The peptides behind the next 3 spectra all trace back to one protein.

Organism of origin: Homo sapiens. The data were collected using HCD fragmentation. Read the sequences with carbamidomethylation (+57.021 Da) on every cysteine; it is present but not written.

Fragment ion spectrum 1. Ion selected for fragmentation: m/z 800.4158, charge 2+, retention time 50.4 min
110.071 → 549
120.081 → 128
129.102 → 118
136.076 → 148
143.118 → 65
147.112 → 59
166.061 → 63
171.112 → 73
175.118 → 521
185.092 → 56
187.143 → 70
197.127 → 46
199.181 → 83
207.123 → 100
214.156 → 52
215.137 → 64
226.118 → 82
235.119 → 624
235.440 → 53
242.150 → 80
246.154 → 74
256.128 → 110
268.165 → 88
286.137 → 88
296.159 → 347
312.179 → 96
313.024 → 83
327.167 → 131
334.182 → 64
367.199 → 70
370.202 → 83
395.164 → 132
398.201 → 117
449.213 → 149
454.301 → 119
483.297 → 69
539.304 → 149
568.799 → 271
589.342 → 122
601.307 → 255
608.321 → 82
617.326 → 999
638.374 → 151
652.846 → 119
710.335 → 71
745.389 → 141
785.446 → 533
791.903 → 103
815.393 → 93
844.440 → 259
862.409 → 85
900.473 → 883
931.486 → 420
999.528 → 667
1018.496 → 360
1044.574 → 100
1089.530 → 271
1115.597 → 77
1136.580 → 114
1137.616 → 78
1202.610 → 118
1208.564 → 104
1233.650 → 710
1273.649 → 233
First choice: [Gln->pyro-Glu]-QALAPHVDFVGGLHR (highly likely, 90%)
Peak annotations: 110.071 -> imm(H) | 120.081 -> imm(F) | 143.118 -> internal GL-CO | 171.112 -> internal GL | 175.118 -> y1 | 207.123 -> internal PH-CO | 235.119 -> internal PH | 268.165 -> a3 | 296.159 -> b3 | 312.179 -> y2 | 367.199 -> b4 | 449.213 -> internal PHVD | 539.304 -> y5 | 568.799 -> y10^2 | 601.307 -> b6 | 608.321 -> y11-H2O^2 | 617.326 -> y11^2 | 638.374 -> y6 | 652.846 -> y12^2 | 785.446 -> y7 | 791.903 -> precursor-NH3^2 | 815.393 -> b8 | 900.473 -> y8 | 999.528 -> y9 | 1136.580 -> y10 | 1233.650 -> y11

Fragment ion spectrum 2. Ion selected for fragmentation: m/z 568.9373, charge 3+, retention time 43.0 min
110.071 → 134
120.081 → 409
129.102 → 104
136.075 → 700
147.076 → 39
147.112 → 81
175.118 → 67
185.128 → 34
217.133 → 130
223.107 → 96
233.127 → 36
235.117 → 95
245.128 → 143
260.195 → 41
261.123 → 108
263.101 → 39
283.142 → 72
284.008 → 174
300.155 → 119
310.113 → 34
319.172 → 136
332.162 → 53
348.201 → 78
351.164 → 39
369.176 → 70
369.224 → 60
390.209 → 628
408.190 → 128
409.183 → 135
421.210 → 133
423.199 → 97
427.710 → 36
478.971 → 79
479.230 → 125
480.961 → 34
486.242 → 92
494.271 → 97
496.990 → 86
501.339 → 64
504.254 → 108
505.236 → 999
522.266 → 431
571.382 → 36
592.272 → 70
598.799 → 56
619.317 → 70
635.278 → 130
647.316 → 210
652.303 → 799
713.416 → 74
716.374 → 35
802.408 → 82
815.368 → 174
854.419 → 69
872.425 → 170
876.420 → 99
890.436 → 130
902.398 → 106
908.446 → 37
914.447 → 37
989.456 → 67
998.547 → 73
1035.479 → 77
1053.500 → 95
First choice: SSPHLPPSSYFN[Deamidated]ASGR (almost certain, 99%)
Peak annotations: 110.071 -> imm(H) | 120.081 -> imm(F) | 136.075 -> imm(Y) | 147.076 -> a2 | 175.118 -> y1 | 235.117 -> internal PH | 263.101 -> internal FN[Deamidated] | 319.172 -> y3 | 348.201 -> internal PHL | 369.176 -> internal PPSS | 390.209 -> y4 | 408.190 -> y7^2 | 409.183 -> b4 | 494.271 -> a5 | 504.254 -> b5-H2O | 505.236 -> y5 | 522.266 -> b5 | 592.272 -> y11^2 | 619.317 -> b6 | 635.278 -> y6-NH3 | 652.303 -> y6 | 716.374 -> b7 | 815.368 -> y7 | 872.425 -> b9-H2O | 890.436 -> b9 | 902.398 -> y8 | 1035.479 -> b10-H2O | 1053.500 -> b10

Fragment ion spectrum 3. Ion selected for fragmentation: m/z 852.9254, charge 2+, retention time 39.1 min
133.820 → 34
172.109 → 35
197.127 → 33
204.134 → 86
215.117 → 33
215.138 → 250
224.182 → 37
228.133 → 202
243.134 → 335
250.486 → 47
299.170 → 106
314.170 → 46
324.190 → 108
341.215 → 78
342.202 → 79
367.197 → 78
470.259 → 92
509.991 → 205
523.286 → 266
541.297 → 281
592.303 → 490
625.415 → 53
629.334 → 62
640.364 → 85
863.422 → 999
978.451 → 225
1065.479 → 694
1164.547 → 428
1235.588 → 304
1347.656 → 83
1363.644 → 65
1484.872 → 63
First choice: ELVQAVSDPSSPQYGK (almost certain, 99%)
Peak annotations: 204.134 -> y2 | 215.138 -> a2 | 228.133 -> internal VQ | 243.134 -> b2 | 299.170 -> internal VQA | 324.190 -> b3-H2O | 341.215 -> internal LVQ | 342.202 -> b3 | 367.197 -> y3 | 470.259 -> b4 | 523.286 -> b5-H2O | 541.297 -> b5 | 592.303 -> y5 | 640.364 -> b6 | 863.422 -> y8 | 978.451 -> y9 | 1065.479 -> y10 | 1164.547 -> y11 | 1235.588 -> y12 | 1363.644 -> y13

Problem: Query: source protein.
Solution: Tripeptidyl-peptidase 1 (TPP1, O14773).

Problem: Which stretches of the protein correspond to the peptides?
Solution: ELVQAVSDPSSPQYGK (63-78), QALAPHVDFVGGLHR (161-175), SSPHLPPSSYFNASGR (432-447).

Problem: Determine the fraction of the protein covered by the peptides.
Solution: Coverage 8% (47/563 residues).